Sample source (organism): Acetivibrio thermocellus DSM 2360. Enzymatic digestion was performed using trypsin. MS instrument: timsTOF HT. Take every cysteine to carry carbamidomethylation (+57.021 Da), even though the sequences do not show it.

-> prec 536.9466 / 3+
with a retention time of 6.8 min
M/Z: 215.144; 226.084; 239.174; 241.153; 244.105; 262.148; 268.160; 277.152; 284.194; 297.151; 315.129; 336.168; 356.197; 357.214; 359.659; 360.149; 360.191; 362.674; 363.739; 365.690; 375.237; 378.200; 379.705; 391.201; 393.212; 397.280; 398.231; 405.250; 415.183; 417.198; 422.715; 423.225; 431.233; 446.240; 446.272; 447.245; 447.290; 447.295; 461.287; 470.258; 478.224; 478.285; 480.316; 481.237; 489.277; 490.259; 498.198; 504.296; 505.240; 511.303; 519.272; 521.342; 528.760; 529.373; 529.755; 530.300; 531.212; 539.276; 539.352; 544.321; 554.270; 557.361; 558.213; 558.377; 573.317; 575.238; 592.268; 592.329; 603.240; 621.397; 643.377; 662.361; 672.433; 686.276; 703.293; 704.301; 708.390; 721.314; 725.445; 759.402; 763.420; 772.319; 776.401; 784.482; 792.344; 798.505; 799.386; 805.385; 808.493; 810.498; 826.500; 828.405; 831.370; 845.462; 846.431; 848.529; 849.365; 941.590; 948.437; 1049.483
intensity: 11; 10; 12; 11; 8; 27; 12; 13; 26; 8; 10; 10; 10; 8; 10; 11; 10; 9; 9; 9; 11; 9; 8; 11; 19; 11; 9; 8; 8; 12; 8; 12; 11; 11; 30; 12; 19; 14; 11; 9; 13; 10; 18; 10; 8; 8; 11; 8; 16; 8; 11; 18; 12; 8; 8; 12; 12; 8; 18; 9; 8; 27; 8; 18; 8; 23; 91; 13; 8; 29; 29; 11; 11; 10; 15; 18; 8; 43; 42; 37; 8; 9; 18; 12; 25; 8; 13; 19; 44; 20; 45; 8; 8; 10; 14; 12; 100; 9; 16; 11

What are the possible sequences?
{"IAVLYTVGAENSESR": 0.99}

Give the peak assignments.
m/z 262.15: y2
m/z 284.19: b3
m/z 315.13: int(AEN)
m/z 360.19: int(LYT-H2O)
m/z 378.20: int(LYT)
m/z 397.28: b4
m/z 478.22: y4
m/z 575.24: y5-NH3
m/z 592.27: y5
m/z 643.38: b6-H2O
m/z 703.29: y6-H2O
m/z 721.31: y6
m/z 792.34: y7
m/z 849.37: y8
m/z 948.44: y9
m/z 1049.48: y10